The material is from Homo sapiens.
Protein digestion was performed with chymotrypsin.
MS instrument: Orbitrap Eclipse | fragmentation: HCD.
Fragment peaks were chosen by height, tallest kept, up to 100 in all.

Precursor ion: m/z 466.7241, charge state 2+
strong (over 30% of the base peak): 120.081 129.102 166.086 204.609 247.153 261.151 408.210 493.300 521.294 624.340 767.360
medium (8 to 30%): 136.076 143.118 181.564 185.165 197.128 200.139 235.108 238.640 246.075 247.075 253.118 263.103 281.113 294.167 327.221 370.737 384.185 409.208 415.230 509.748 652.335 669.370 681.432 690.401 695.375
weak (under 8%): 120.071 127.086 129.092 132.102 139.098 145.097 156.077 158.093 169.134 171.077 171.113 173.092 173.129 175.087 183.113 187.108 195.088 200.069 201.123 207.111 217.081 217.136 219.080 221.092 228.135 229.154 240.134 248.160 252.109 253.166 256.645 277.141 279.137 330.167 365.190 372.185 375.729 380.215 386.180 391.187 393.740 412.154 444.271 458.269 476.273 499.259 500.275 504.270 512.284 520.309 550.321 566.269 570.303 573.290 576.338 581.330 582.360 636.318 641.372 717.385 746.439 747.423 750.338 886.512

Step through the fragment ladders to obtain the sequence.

Precursor record: m/z 466.7241 | charge 2+ | neutral mass 931.434 Da.

y-ion series, C-terminus onward, starting at 19.018 (water plus a proton):
y1 166.086: +147.068 = F
y2 281.113: +115.027 = D
y3 412.154: +131.041 = M
MH+ exceeds the last y ion by 520.29, corresponding to a gap of unknown composition

b ions read from the N-terminal end; the starting point is a proton (1.007):
b2 294.167: +293.160 = possibly H + R (order not shown)
b3 408.210: +114.043 = N
b4 521.294: +113.084 = L/I
b5 652.335: +131.041 = M
b6 767.360: +115.025 = D
Last b -> MH+ - H2O (whole peptide): 147.07 = F

Sequence with mass gaps: {293.160}NLMDF. L stands for leucine or isoleucine, which have the same mass.

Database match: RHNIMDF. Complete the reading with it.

293.160: RH, 293.160 by calculation
The peptide's calculated mass is 931.433 Da.

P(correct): 99%
Identified fragments: immonium F (120.081) | y1 (166.086) | b4 2+ (261.151) | y2-H2O (263.103) | b2-NH3 (277.141) | y2 (281.113) | b2 (294.167) | int HNI (365.190) | a3 (380.215) | b6 2+ (384.185) | b3-NH3 (391.187) | b3 (408.210) | y3 (412.154) | a4 (493.300) | b4-NH3 (504.270) | b4 (521.294) | a5 (624.340) | b5 (652.335) | b6-NH3 (750.338) | b6 (767.360)